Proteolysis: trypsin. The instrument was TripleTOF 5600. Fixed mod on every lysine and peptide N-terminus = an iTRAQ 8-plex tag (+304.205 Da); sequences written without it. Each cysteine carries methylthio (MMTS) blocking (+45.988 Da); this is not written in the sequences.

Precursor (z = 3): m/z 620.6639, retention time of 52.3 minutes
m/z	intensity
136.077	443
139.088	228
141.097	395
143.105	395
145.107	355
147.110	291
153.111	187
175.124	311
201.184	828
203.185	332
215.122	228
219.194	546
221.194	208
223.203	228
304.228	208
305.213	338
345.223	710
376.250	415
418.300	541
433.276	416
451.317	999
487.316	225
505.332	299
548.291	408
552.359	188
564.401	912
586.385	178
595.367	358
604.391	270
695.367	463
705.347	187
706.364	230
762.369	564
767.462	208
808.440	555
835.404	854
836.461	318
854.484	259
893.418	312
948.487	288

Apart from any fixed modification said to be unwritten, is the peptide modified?
No.

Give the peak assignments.
345.223: y3 +GLR, 705.347: y7, 762.369: y8 +G, 893.418: y9 +M, 418.300: b1 +I, 505.332: b2 +S, 604.391: b3 +V, 767.462: b4 +Y, 854.484: b5 +S, 487.316: b2-H2O, 586.385: b3-H2O, 136.077: Imm-Y, 305.213: whole tag

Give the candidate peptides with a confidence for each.
ISVYSIMGGSTDGLR
Match probability: 99%
Next best: n/a